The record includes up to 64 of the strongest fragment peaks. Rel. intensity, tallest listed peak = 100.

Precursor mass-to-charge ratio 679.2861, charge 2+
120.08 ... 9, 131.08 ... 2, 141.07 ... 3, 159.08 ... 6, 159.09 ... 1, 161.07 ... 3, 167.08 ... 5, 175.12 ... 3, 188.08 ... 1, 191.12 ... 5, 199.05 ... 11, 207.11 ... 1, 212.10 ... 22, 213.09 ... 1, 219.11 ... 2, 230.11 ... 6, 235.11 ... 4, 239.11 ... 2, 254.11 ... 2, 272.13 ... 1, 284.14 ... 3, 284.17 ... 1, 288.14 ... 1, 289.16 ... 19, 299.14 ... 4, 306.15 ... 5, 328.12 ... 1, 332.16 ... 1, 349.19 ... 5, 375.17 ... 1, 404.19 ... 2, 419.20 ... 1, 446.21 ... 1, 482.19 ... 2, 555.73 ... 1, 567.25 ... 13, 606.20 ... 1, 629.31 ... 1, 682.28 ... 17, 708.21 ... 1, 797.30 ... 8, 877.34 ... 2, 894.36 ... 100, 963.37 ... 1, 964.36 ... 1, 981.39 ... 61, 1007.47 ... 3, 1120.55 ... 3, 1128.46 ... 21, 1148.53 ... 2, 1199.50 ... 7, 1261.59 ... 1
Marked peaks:
imm. F: 120.08
a2: 131.08
b2-H2O: 141.07
b2: 159.08
y1: 175.12
internal AF-CO: 191.12
internal FS-CO: 207.11
b3-H2O: 212.10
internal PD: 213.09
internal AF: 219.11
b3: 230.11
internal FS: 235.11
y2: 289.16
internal SAF: 306.15
internal PDD: 328.12
internal FSP: 332.16
y3: 404.19
b5-H2O: 446.21
y8-H2O++: 482.19
y9-H2O++: 555.73
y4: 567.25
internal PDDYD: 606.20
y5: 682.28
y6: 797.30
y7: 894.36
y8-H2O: 963.37
y8-NH3: 964.36
y8: 981.39
y9: 1128.46
y10: 1199.50
Putative peptide: ASAFSPDDYDNR
Conf.: confident
Theoretical neutral mass: 1356.5582 Da; Precursor mass error: -0.4 ppm; Matched intensity: 85%; Cleavages seen: 10 of 11; Protein match: Uncharacterized protein LOC113495061 isoform X1 (LOC113495061, A0A7E5VME9); Organism: Trichoplusia ni; Residues the ladder does not order: A1-S2

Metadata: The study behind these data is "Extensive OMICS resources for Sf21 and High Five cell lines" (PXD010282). Organisms in this study: Spodoptera frugiperda and Trichoplusia ni. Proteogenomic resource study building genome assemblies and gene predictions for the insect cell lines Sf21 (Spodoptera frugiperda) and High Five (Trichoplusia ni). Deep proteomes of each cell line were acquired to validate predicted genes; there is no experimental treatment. The sample: strain: High Five; material: cells; extract: tryptic peptides, high pH reversed-phase prefractionated; method: MaxQuant Andromeda peak list, HCD FTMS. Digestion of the proteins employed trypsin. Fragment m/z values are singly charged equivalents where a charge could be assigned, and as recorded otherwise.